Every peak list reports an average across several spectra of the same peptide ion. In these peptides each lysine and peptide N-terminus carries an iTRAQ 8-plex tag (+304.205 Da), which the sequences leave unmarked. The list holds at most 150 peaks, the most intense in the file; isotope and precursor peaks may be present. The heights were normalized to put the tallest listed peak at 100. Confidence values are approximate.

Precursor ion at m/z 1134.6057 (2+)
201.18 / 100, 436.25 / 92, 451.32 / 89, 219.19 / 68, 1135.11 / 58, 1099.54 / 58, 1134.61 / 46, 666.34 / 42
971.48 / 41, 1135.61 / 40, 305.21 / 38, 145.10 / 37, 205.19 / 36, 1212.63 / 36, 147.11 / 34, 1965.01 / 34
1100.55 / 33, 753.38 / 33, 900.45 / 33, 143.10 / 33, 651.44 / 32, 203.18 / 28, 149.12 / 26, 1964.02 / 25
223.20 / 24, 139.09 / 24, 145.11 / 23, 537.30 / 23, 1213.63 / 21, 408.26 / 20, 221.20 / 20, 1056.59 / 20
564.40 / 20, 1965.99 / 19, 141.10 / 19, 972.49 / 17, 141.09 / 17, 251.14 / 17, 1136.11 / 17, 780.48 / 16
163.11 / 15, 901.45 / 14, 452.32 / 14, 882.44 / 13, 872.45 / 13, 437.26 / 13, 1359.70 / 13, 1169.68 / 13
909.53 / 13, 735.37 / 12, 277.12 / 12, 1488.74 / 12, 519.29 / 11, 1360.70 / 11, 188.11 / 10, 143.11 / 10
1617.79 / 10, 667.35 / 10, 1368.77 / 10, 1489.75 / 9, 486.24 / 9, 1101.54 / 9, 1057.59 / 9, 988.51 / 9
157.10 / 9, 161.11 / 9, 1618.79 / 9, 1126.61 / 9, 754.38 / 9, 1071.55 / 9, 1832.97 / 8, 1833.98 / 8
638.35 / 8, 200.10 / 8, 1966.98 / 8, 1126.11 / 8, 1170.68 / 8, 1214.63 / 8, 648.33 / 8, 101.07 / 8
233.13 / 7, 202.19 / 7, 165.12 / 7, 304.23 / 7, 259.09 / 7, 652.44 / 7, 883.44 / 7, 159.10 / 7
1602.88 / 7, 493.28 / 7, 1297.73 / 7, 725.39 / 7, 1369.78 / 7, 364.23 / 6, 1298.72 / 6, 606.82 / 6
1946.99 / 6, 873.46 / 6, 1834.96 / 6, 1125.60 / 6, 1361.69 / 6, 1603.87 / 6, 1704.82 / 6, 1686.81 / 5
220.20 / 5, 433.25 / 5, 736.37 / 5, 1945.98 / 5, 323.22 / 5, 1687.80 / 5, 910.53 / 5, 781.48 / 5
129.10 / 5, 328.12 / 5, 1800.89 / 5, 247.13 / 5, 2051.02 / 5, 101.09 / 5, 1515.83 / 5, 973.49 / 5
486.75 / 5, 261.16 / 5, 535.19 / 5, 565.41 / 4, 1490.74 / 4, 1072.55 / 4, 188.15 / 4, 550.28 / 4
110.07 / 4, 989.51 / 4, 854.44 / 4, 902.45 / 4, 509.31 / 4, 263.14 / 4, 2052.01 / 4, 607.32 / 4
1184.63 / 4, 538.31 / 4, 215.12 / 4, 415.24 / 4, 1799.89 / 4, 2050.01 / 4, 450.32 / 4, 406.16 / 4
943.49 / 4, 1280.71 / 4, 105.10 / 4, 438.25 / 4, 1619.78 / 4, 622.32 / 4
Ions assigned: 451.32 y1 +K, 564.40 y2 +L, 651.44 y3 +S, 780.48 y4 +E, 909.53 y5 +E, 1056.59 y6 +F, 1169.68 y7 +L, 1297.73 y8 +Q, 1368.77 y9 +A, 1515.83 y10 +F, 1602.88 y11 +S, 1832.97 y13 +TE, 436.25 b1 +M, 537.30 b2 +T, 666.34 b3 +E, 753.38 b4 +S, 900.45 b5 +F, 971.48 b6 +A, 1099.54 b7 +Q, 1212.63 b8 +L, 1359.70 b9 +F, 1488.74 b10 +E, 1617.79 b11 +E, 1704.82 b12 +S, 1280.71 y8-NH3, 519.29 b2-H2O, 648.33 b3-H2O, 735.37 b4-H2O, 882.44 b5-H2O, 1686.81 b12-H2O, 1799.89 b13-H2O, 1800.89 b13-NH3, 408.26 a1, 509.31 a2, 638.35 a3, 725.39 a4, 872.45 a5, 943.49 a6, 1071.55 a7, 1184.63 a8, 1125.60 precursor-H2O++, 1134.61 precursor++, 200.10 int AQ, 259.09 int EE, 261.16 int LF, 277.12 int FE, 406.16 int FEE, 101.07 imm(Q), 305.21 intact tag, 437.26 b1 M+1, 452.32 y1 M+1, 538.31 b2 M+1, 565.41 y2 M+1, 652.44 y3 M+1, 667.35 b3 M+1, 736.37 b4-H2O M+1, 754.38 b4 M+1, 781.48 y4 M+1, 873.46 a5 M+1, 883.44 b5-H2O M+1, 901.45 b5 M+1, 902.45 b5 M+2, 910.53 y5 M+1, 972.49 b6 M+1, 973.49 b6 M+2, 1057.59 y6 M+1, 1072.55 a7 M+1, 1100.55 b7 M+1, 1101.54 b7 M+2, 1126.11 precursor-H2O++ M+1, 1126.61 precursor-H2O++ M+2, 1135.11 precursor++ M+1, 1135.61 precursor++ M+2, 1136.11 precursor++ M+3, 1170.68 y7 M+1, 1213.63 b8 M+1, 1214.63 b8 M+2, 1298.72 y8 M+1, 1360.70 b9 M+1, 1361.69 b9 M+2, 1369.78 y9 M+1, 1489.75 b10 M+1, 1490.74 b10 M+2, 1603.87 y11 M+1, 1618.79 b11 M+1, 1619.78 b11 M+2, 1687.80 b12-H2O M+1, 1833.98 y13 M+1, 1834.96 y13 M+2
Candidates, best first:
* MTESFAQLFEESLK, probability 0.99
Mods: only the fixed ones | Calculated monoisotopic mass: 2267.1969 Da | Matched intensity: 61% | Protein's organism: Escherichia coli | Order not shown by the fragments: none

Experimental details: The sample under study is from Escherichia coli. Precursor fragmentation: HCD.